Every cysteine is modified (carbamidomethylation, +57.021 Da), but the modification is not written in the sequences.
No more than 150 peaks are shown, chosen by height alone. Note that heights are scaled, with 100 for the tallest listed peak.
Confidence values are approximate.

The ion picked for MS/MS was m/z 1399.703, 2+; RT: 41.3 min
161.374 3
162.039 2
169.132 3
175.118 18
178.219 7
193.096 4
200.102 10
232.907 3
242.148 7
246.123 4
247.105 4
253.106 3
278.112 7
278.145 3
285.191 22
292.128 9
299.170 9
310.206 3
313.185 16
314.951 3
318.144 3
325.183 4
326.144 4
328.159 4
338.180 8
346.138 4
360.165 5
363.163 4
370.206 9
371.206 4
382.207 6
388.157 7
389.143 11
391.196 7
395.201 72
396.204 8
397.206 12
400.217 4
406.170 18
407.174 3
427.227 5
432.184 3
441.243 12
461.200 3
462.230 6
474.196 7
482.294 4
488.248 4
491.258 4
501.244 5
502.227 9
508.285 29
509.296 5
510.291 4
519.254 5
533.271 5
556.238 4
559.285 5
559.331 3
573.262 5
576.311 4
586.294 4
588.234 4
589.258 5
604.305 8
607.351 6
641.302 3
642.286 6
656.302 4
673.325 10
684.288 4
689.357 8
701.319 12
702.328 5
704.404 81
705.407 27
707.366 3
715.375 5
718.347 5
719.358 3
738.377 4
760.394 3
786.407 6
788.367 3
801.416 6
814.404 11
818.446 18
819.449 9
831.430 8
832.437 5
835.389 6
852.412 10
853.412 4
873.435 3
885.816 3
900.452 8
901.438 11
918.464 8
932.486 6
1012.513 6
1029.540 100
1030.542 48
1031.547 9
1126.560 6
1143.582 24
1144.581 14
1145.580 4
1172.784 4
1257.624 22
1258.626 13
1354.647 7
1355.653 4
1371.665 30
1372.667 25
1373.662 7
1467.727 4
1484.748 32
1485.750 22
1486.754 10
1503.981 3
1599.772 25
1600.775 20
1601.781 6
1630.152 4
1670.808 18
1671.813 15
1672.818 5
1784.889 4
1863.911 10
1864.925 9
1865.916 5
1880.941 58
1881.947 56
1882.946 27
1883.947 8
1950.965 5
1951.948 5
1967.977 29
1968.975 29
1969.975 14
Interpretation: AAGIQYNLSPLADINNNPNNPVIGYR (0.99)
Elemental formula: C123H192N36O39; Explained intensity: 82%; Cleavages seen: 22 of 25; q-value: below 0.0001; Residues the ladder does not order: A1-G3, P10-L11
Fragment assignments: 175.118 y1 | 338.180 y2 | 395.201 y3 | 508.285 y4 | 607.351 y5 | 704.404 y6 | 818.446 y7 | 932.486 y8 | 1029.540 y9 | 1143.582 y10 | 1257.624 y11 | 1371.665 y12 | 1484.748 y13 | 1599.772 y14 | 1670.808 y15 | 1880.941 y17 | 1967.977 y18 | 200.102 b3 | 313.185 b4 | 441.243 b5 | 604.305 b6 | 718.347 b7 | 831.430 b8 | 918.464 b9 | 491.258 y4-NH3 | 801.416 y7-NH3 | 1012.513 y9-NH3 | 1126.560 y10-NH3 | 1354.647 y12-NH3 | 1467.727 y13-NH3 | 1863.911 y17-NH3 | 1950.965 y18-NH3 | 586.294 b6-H2O | 701.319 b7-NH3 | 814.404 b8-NH3 | 900.452 b9-H2O | 901.438 b9-NH3 | 285.191 a4 | 576.311 a6 | 242.148 internal-IQ | 278.112 internal-YN | 292.128 internal-QY | 299.170 internal-GIQ | 326.144 internal-NNP | 370.206 internal-AGIQ | 391.196 internal-YNL | 397.206 internal-PLAD | 406.170 internal-QYN | 462.230 internal-GIQY | 510.291 internal-PLADI | 519.254 internal-IQYN | 371.206 internal-AGIQ 13C | 396.204 y3 13C | 407.174 internal-QYN 13C | 702.328 b7-NH3 13C | 705.407 y6 13C | 819.449 y7 13C | 832.437 b8 13C | 1030.542 y9 13C | 1031.547 y9 13C2 | 1144.581 y10 13C | 1145.580 y10 13C2 | 1258.626 y11 13C | 1355.653 y12-NH3 13C | 1372.667 y12 13C | 1373.662 y12 13C2 | 1485.750 y13 13C | 1486.754 y13 13C2 | 1600.775 y14 13C | 1601.781 y14 13C2 | 1671.813 y15 13C | 1672.818 y15 13C2 | 1864.925 y17-NH3 13C | 1865.916 y17-NH3 13C2 | 1881.947 y17 13C | 1882.946 y17 13C2 | 1883.947 y17 13C3 | 1968.975 y18 13C | 1969.975 y18 13C2

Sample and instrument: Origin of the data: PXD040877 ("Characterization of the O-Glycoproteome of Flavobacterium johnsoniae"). In terms of species, the sample is from Flavobacterium johnsoniae UW101. For digestion, trypsin was used. The peptides were measured on Orbitrap Fusion Lumos.